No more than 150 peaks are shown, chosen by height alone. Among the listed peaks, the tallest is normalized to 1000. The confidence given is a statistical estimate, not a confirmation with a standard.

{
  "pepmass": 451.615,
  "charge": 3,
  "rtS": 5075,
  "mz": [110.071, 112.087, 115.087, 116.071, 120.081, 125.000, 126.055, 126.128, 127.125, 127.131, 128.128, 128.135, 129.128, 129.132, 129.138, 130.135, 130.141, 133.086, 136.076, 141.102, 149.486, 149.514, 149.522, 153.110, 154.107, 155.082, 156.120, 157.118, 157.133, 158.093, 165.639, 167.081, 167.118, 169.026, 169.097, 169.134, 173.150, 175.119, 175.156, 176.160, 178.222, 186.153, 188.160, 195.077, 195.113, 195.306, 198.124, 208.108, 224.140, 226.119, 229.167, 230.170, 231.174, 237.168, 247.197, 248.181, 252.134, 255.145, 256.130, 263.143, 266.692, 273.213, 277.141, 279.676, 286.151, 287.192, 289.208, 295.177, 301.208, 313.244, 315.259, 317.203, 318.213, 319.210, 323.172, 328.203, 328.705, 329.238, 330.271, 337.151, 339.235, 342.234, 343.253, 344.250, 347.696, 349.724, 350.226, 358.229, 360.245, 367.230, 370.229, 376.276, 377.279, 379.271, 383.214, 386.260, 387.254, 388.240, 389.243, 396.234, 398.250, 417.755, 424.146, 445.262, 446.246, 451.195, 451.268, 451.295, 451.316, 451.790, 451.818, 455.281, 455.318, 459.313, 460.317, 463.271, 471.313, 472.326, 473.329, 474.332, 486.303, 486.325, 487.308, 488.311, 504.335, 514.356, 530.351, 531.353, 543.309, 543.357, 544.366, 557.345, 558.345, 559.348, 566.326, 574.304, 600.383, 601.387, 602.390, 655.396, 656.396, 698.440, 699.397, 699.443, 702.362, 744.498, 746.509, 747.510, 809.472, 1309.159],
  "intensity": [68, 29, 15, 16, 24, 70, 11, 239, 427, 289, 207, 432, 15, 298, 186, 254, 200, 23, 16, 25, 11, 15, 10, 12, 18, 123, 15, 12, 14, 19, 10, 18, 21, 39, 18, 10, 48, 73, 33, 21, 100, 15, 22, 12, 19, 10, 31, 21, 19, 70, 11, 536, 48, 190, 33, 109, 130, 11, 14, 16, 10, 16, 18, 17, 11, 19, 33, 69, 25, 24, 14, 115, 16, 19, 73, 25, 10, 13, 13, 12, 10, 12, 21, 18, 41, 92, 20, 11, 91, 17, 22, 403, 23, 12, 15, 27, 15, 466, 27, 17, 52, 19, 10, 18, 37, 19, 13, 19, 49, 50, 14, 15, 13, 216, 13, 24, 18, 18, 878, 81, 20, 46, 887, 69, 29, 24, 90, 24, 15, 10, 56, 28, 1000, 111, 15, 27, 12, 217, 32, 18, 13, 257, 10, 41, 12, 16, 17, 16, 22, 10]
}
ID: [TMT6plex]-SAVAPPGAPK[TMT6plex] (confident, 99%)
Formula: C56[13C]8H107N13[15N]2O16 | Calculated monoisotopic mass: 1351.8229 Da | Matched intensity: 80% | Source protein: Eukaryotic peptide chain release factor GTP-binding subunit ERF3A (Gspt1, Q8R050) | Residues: 199-208 | Organism: Mus musculus
Fragment annotation: 558.345 -> b4 | 487.308 -> b3 | 473.329 -> y2 | 230.170 -> cleaved tag | 388.240 -> b2 | 128.135 -> reporter | 127.125 -> reporter | 376.276 -> y1 | 129.132 -> reporter | 127.131 -> reporter | 698.440 -> y5 | 130.135 -> reporter | 126.128 -> reporter | 601.387 -> y4 | 459.313 -> a3 | 128.128 -> reporter | 130.141 -> reporter | 237.168 -> y2(2+) | 129.138 -> reporter | 252.134 -> PPG internal | 155.082 -> PG internal | 317.203 -> b1 | 559.348 -> b4 iso1 | 349.724 -> y5(2+) | 360.245 -> a2 | 530.351 -> a4 | 474.332 -> y2 iso1 | 323.172 -> APPG internal | 226.119 -> PGA internal | 488.311 -> b3 iso1 | 544.366 -> y3 | 398.250 -> y6(2+) | 231.174 -> cleaved tag iso1 | 699.443 -> y5 iso1 | 289.208 -> a1 | 602.390 -> y4 iso1 | 389.243 -> b2 iso1 | 141.102 -> AP-CO internal | 531.353 -> a4 iso1 | 377.279 -> y1 iso1 | 370.229 -> b2-H2O | 809.472 -> b7 | 167.118 -> PP-CO internal | 350.226 -> y5(2+) iso1 | 195.113 -> PP internal | 655.396 -> b5 | 169.097 -> AP internal | 129.128 -> reporter | 460.317 -> a3 iso1 | 455.318 -> y2-H2O | 656.396 -> b5 iso1

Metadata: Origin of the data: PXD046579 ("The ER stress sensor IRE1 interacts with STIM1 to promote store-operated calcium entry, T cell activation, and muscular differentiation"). Source organism: Mus musculus. Phosphoproteomic comparison of IRE1 knockout mouse embryonic fibroblasts with knockout cells re-expressing HA-tagged IRE1, grown in 25 mM glucose medium. Biological replicates of both genotypes were TMT-labelled, pooled and analysed in a single multiplexed run after phosphopeptide enrichment. Experimental condition: strain: mouse embryonic fibroblasts; material: cells; medium: 25 mM glucose medium; extract: Fe-NTA phosphopeptide enrichment; mixed genotypes: IRE1 knockout and IRE1 knockout with IRE1-HA re-expression. The peptides result from digestion with trypsin. Run on Orbitrap Fusion Lumos, fragmented with HCD.